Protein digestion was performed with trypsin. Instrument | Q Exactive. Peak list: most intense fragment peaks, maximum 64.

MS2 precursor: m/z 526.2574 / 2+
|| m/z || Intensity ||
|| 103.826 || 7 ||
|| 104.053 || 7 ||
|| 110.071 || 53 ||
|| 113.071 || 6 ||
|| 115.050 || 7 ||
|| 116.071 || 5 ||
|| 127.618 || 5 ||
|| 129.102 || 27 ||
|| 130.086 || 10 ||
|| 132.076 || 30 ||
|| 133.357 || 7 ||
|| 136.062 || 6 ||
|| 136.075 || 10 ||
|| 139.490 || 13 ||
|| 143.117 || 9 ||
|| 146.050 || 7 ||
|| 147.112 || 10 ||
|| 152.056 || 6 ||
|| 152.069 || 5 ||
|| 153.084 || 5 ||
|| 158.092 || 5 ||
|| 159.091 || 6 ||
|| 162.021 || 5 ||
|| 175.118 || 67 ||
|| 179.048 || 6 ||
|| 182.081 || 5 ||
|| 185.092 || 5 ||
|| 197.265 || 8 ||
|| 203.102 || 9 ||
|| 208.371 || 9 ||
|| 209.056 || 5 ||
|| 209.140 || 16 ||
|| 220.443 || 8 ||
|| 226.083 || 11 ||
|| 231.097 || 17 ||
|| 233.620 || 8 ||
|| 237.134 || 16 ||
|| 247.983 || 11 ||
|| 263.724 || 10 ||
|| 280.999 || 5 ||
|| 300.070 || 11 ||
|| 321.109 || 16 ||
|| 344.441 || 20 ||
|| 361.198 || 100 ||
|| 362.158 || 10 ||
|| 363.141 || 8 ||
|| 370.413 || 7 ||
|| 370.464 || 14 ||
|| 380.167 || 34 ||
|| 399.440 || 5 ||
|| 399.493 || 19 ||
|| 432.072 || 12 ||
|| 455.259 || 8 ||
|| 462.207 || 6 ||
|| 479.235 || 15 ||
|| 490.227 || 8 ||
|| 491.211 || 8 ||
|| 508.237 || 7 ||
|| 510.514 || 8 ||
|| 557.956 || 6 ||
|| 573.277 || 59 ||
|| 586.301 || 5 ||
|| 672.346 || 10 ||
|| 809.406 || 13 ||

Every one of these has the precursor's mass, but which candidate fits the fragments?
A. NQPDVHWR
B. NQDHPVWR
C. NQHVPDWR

C, that is, NQHVPDWR.

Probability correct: 99%
Annotation: H immonium at 110.071 | y1-NH3 at 158.092 | W immonium at 159.091 | y1 at 175.118 | internal HV-CO at 209.140 | b2-NH3 at 226.083 | internal HV at 237.134 | y2 at 361.198 | b3-H2O at 362.158 | b3-NH3 at 363.141 | b3 at 380.167 | b4-NH3 at 462.207 | b4 at 479.235 | y4 at 573.277 | y5 at 672.346 | y6 at 809.406